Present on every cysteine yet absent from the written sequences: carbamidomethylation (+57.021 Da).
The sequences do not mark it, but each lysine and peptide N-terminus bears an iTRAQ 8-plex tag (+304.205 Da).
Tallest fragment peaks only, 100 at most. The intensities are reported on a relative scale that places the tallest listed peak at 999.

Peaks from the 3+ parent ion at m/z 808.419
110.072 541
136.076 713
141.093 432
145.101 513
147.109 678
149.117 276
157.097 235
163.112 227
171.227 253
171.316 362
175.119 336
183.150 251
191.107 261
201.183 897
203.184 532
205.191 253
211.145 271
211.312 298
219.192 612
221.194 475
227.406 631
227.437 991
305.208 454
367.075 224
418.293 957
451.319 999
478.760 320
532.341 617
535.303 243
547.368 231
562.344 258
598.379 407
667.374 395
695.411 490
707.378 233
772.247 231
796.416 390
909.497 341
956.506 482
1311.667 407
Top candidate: LNYNFLENMALENHGLAR
Confidence: strong
Could also be: n/a
PTMs: only the fixed ones; Elemental formula: C100[13C]7H167N30[15N]O31S; Calculated monoisotopic mass: 2422.2370 Da; Cleavages seen: 8 of 17; Termini: one end was not made by the enzyme; Order not fixed by the main ion series: N4-F5, L6-A10, N13-A17
Annotated peaks:
m/z 418.293: b1
m/z 136.076: imm(Y)
m/z 532.341: b2
m/z 110.072: imm(H)
m/z 695.411: b3
m/z 956.506: b5
m/z 667.374: y6
m/z 796.416: y7
m/z 909.497: y8
m/z 175.119: y1

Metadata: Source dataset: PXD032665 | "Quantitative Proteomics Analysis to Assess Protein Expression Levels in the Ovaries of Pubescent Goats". The biological source of the sample is Capra hircus. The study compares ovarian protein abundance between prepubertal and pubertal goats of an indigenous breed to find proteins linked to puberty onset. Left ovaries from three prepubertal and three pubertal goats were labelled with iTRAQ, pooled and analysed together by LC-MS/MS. Recorded for this sample: strain: Anhui white goat; material: ovary; itraq mix: prepubertal and pubertal ovaries. Digestion enzyme: trypsin. MS used: Q Exactive HF.